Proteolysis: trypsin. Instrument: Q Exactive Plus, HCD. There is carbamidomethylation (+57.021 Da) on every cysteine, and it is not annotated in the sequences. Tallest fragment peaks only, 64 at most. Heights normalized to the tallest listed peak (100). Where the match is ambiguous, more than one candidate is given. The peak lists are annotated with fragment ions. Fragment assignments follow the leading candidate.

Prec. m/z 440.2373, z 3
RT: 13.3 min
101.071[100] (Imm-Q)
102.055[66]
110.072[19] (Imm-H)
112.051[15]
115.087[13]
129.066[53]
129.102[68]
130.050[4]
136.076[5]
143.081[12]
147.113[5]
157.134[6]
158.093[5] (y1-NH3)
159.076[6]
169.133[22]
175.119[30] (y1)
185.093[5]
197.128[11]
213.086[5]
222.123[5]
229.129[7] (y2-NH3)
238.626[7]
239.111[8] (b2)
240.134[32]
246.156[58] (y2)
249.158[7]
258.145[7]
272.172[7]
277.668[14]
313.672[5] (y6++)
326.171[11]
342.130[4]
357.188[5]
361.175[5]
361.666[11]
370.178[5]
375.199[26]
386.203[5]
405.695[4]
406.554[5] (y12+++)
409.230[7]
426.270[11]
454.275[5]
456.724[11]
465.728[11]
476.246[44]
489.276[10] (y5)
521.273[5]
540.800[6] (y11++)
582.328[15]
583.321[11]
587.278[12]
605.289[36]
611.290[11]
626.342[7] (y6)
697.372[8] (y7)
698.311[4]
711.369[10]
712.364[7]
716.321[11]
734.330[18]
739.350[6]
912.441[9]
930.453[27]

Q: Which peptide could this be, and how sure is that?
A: THAAQIAHGVSAR
Certainty: 99%